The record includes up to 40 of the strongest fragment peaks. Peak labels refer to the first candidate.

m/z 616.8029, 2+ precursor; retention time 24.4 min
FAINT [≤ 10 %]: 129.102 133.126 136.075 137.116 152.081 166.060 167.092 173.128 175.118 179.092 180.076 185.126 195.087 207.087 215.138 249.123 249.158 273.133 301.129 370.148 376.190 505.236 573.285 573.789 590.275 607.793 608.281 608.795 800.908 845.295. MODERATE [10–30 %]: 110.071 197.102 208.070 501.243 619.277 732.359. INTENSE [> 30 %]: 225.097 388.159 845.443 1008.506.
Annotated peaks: 175.12 is y1, 376.19 is y3, 505.24 is y4, 619.28 is y5, 732.36 is y6, 845.44 is y7, 1008.51 is y8, 573.29 is y9^2, 225.10 is b2, 388.16 is b3, 501.24 is b4, 207.09 is b2-18, 370.15 is b3-18, 197.10 is a2, 607.79 is prec-18^2, 273.13 is HY-28 internal, 301.13 is HY internal, 110.07 is immonium H, 136.08 is immonium Y, 573.79 is y9^2+i
Ranking:
  SHYLLNESNR (confident)
Modified residues: none
Formula: C52H81N17O18
Precursor mass error: -2.7 ppm
Cleavages seen: 8 of 9
Organism: Homo sapiens
Order not shown by the fragments: S8-N9

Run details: Species of origin: Homo sapiens. Conditions of this sample: extract: whole proteome; method: triplex SILAC (light/medium/heavy), basic reversed-phase fractionation, Q Exactive; silac mix: light lenalidomide 1 uM, medium lenalidomide 10 uM, heavy DMSO; fraction: 18. The peptides come from proteins digested with trypsin. Dissociation method: HCD.